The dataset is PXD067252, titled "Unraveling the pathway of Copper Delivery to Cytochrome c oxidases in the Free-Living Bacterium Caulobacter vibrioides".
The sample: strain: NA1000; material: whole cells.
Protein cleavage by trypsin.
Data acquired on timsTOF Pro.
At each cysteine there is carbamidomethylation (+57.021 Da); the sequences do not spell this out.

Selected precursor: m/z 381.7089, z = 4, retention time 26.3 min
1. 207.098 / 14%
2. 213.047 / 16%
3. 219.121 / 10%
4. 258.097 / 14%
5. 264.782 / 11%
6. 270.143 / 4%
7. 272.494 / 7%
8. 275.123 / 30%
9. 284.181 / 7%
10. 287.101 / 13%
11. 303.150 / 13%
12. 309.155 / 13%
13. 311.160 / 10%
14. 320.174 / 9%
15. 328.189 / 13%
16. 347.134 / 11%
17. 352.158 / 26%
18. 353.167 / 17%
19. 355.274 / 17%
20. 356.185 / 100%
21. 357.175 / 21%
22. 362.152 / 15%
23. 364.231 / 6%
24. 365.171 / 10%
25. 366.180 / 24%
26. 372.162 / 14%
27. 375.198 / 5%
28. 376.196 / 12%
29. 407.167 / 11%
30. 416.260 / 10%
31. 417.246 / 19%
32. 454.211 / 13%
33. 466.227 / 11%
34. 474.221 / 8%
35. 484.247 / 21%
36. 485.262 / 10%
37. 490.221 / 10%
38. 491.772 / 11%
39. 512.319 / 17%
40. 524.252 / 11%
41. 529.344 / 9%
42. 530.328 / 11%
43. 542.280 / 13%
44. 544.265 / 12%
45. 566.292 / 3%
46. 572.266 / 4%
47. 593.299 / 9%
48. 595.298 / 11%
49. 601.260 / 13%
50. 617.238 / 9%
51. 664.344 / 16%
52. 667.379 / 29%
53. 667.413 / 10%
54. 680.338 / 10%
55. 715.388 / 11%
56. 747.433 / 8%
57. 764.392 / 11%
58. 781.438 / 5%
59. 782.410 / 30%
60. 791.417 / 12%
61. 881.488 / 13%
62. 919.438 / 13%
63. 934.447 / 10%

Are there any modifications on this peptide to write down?
Yes, modified as follows: deamidation on Q12.

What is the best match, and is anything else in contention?
HHVPATVDHIIQ(deam)R (90%)

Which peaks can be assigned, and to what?
356.19 (b3-18); 782.41 (y6); 275.12 (b2); 667.38 (y5); 352.16 (int. VDH); 417.25 (y3); 512.32 (y4-18); 881.49 (y7); 542.28 (b5); 491.77 (y8^2); 530.33 (y4); 764.39 (y6-18); 364.23 (int. HII); 270.14 (int. PAT)